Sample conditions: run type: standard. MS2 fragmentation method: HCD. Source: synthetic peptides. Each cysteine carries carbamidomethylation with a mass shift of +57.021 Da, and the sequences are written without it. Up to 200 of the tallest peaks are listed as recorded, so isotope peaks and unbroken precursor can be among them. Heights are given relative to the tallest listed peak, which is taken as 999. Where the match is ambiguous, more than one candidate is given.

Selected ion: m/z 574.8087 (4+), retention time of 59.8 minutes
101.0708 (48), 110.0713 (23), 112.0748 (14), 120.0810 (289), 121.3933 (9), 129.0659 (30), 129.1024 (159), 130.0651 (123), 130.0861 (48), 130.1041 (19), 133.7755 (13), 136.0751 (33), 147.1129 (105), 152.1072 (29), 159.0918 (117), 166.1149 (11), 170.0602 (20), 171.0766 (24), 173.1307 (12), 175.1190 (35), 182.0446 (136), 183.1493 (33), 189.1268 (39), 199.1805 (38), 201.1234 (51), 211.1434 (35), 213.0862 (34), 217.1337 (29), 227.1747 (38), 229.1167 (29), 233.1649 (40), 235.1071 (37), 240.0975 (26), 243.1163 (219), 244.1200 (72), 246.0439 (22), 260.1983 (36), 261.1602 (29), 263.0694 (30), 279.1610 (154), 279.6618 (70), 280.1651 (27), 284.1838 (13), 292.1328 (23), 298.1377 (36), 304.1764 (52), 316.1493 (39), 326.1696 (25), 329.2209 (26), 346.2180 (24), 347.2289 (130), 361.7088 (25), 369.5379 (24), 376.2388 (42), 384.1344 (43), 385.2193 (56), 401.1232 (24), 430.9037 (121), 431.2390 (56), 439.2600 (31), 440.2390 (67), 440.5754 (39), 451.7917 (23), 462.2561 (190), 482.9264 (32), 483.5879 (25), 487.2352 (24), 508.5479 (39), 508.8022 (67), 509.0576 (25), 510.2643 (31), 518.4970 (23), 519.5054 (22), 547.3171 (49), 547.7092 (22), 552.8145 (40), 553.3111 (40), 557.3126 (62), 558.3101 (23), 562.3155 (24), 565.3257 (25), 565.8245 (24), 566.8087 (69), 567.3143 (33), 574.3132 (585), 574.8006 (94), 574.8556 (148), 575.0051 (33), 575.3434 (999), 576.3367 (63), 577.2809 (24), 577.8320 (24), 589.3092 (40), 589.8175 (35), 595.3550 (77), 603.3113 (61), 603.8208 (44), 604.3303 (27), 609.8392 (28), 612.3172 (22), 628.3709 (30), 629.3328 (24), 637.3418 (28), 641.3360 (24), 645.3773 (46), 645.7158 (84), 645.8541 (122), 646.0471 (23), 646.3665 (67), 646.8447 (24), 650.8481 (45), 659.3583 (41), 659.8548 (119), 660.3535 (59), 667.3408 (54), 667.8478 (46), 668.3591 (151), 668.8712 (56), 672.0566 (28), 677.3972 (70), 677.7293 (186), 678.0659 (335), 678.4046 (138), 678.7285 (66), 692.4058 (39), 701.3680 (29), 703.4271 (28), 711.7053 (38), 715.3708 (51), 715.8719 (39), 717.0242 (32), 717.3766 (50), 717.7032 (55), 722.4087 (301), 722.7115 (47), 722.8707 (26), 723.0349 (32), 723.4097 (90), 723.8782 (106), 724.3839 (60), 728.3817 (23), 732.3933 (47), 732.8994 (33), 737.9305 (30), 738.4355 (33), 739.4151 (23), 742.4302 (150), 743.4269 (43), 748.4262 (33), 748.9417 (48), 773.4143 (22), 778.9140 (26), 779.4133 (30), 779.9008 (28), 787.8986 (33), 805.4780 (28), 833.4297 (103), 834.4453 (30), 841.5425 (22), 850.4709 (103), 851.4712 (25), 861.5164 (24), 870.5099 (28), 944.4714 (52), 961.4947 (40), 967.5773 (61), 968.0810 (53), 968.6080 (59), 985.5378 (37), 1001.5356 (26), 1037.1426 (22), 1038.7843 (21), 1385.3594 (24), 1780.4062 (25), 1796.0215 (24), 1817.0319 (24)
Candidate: IDRPLFKDFWQQFLDSLK - 99%
Modified residues: none; Calculated monoisotopic mass: 2295.2052 Da; Cleavages seen: 15 of 17; Precursor neutral mass: 2295.206 Da
Fragment assignments: 147.1129: y1 | 260.1983: y2 | 347.2289: y3 | 462.2561: y4 | 722.4087: y6 | 361.7088: y6²⁺ | 850.4709: y7 | 728.3817: y17³⁺ | 229.1167: b2 | 385.2193: b3 | 595.3550: b5 | 742.4302: b6 | 870.5099: b7 | 985.5378: b8 | 566.8087: b9²⁺ | 659.8548: b10²⁺ | 440.2390: b10³⁺ | 723.8782: b11²⁺ | 482.9264: b11³⁺ | 787.8986: b12²⁺ | 612.3172: b14³⁺ | 717.3766: b17³⁺ | 129.1024: y1-H2O | 130.0861: y1-NH3 | 329.2209: y3-H2O | 833.4297: y7-NH3 | 961.4947: y8-NH3 | 650.8481: b10-H2O²⁺ | 715.3708: b11-NH3²⁺ | 778.9140: b12-H2O²⁺ | 201.1234: a2 | 298.1377: LDS-H2O internal | 316.1493: LDS internal | 577.2809: KDFW internal | 101.0708: immonium Q | 120.0810: immonium F | 159.0918: immonium W | 130.1041: y1-H2O isotope | 440.5754: b10³⁺ isotope | 567.3143: b9²⁺ isotope | 660.3535: b10²⁺ isotope | 715.8719: b11-NH3²⁺ isotope | 724.3839: b11²⁺ isotope | 743.4269: b6 isotope | 779.4133: b12-H2O²⁺ isotope | 851.4712: y7 isotope